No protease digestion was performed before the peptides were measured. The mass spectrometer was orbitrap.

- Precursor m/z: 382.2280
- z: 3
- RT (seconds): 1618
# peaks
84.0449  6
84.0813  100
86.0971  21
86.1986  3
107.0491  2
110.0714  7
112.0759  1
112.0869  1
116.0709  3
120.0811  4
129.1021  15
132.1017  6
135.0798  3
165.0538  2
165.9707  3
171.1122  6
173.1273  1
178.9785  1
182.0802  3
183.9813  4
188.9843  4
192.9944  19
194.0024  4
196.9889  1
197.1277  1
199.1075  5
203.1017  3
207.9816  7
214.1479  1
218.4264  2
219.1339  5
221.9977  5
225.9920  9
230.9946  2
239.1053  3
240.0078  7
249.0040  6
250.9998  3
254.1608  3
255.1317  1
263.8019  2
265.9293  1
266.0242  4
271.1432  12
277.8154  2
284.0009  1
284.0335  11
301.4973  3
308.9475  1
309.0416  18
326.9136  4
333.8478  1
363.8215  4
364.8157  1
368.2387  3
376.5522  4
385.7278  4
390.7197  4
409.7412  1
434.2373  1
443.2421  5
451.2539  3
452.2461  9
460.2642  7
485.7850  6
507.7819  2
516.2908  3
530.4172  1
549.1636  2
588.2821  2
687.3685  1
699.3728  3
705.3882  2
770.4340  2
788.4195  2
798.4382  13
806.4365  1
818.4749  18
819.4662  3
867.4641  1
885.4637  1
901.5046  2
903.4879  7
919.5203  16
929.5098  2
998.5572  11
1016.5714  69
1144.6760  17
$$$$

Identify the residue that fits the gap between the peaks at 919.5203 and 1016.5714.
The step is 97.0511; proline (P) has residue mass 97.0528 and matches it.

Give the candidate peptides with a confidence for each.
{"KPTSERKVSL": "99%"}

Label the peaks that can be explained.
84.0449: Imm-E-H2O | 84.0813: Imm-K-NH3 | 86.0971: Imm-L/I | 112.0869: Imm-R-NH3 | 132.1017: y1 | 199.1075: b4-NH3++ | 219.1339: y2 | 376.5522: precursor-NH3+++ | 409.7412: y7++ | 451.2539: y8-H2O++ | 460.2642: y8++ | 699.3728: b6 | 818.4749: y7 | 901.5046: y8-H2O | 919.5203: y8 | 998.5572: y9-H2O | 1016.5714: y9

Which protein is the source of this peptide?
Kinetochore protein NDC80 homolog (NDC80, O14777), residues 47 to 56.